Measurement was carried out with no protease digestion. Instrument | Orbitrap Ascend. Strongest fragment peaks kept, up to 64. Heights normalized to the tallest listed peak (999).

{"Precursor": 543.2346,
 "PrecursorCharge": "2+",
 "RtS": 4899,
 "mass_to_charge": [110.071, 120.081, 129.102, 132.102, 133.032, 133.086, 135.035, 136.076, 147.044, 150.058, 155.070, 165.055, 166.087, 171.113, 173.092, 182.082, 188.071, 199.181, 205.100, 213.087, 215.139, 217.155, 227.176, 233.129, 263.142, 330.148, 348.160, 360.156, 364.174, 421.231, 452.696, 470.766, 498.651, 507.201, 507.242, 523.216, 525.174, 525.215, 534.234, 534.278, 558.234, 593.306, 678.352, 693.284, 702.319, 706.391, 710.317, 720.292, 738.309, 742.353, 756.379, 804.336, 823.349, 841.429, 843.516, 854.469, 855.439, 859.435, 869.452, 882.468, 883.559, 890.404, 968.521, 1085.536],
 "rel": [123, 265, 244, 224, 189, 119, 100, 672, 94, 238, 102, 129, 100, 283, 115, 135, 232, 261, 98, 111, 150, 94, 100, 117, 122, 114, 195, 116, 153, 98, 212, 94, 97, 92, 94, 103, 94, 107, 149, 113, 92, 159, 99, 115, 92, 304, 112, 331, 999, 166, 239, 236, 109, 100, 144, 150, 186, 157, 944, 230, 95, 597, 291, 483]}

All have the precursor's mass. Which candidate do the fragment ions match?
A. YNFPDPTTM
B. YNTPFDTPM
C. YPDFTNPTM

Answer: C

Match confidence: 0.98
Labelled peaks: imm. F (120.081), imm. Y (136.076), y1 (150.058), a2 (233.129), y3-18 (330.148), y3 (348.160), internal PDF (360.156), b4 (523.216), y6-17 (693.284), y6 (710.317), b6-18 (720.292), b6 (738.309)